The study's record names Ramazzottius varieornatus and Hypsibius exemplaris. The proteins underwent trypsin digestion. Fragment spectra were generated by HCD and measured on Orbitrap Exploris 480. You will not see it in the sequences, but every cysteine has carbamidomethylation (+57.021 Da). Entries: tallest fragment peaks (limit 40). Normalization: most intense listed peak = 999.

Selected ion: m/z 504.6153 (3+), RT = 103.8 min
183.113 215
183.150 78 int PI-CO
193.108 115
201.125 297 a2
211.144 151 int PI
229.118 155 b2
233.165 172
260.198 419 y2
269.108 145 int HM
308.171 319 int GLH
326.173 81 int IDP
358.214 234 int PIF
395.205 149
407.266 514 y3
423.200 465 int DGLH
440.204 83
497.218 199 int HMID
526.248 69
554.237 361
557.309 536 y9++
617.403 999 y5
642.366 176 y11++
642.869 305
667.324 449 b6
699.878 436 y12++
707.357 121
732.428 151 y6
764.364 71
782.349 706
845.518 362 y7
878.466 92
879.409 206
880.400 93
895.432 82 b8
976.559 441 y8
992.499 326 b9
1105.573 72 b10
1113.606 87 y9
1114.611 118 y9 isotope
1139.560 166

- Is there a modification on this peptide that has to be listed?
  None to report.

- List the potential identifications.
  IDGLHMIDPIFLK
Match confidence: confident

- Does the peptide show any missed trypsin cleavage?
  The peptide contains none.

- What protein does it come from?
  Vitellogenin (RvY_01073-1, A0A1D1UL42, Ramazzottius varieornatus), residues 377 to 389.

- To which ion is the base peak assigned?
  The peak at m/z 617.403 comes from y5, that is, the last 5 residues (PIFLK), charge 1+.